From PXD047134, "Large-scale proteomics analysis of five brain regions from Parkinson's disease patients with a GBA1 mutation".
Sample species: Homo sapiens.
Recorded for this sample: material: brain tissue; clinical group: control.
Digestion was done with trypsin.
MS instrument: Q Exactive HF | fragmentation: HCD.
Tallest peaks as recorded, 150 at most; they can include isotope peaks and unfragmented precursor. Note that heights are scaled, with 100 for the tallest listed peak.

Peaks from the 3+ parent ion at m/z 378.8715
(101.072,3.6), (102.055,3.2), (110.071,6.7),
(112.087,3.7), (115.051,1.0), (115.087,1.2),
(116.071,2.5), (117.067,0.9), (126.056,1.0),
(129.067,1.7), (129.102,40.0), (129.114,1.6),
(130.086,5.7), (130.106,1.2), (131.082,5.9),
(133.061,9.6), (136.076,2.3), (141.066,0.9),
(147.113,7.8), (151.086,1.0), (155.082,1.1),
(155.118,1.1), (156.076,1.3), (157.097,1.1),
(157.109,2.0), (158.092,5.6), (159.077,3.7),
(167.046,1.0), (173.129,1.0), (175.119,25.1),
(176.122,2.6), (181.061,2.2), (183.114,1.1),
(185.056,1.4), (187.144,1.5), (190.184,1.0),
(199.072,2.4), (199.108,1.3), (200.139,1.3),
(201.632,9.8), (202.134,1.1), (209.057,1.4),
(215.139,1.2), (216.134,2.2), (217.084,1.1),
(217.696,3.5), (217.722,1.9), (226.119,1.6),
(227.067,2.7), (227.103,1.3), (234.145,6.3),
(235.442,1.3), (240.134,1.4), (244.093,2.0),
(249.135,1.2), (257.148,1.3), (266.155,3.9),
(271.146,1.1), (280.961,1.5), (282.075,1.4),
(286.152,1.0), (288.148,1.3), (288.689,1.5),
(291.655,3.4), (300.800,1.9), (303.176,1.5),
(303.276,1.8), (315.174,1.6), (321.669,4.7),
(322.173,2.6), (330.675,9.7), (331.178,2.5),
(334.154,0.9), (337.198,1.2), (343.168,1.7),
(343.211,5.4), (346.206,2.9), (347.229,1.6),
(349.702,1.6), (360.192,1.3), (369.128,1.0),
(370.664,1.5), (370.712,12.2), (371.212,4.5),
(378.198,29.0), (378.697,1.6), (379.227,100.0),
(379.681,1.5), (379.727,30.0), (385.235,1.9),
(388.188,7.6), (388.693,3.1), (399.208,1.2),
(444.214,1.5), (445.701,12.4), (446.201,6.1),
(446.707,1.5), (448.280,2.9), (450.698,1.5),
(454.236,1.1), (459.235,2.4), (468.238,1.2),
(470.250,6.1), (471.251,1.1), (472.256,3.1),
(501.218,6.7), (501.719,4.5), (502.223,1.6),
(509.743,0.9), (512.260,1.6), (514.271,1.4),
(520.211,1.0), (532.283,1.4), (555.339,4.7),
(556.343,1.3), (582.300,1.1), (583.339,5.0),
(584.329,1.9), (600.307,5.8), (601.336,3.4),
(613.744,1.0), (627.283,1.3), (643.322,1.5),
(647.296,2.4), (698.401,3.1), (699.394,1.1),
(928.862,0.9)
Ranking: {"AKEDDKTLSK": "fairly confident"}
Modified residues: none | Formula: C47H83N13O19 | Mass error: -0.1 ppm | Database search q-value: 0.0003 | From protein: Neurofilament heavy polypeptide (NEFH, P12036) | Location: 975-984 | Organism: Homo sapiens
Peaks accounted for: 147.11 is y(1), 234.15 is y(2), 347.23 is y(3), 448.28 is y(4), 288.69 is y(5)^2, 346.21 is y(6)^2, 468.24 is y(8)^2, 532.28 is y(9)^2, 200.14 is b(2), 444.21 is b(4), 129.10 is y(1)-H2O, 130.09 is y(1)-NH3, 216.13 is y(2)-H2O, 337.20 is y(6)-H2O^2, 459.24 is y(8)-H2O^2, 183.11 is b(2)-NH3, 102.06 is immonium E, 130.11 is y(1)-H2O+i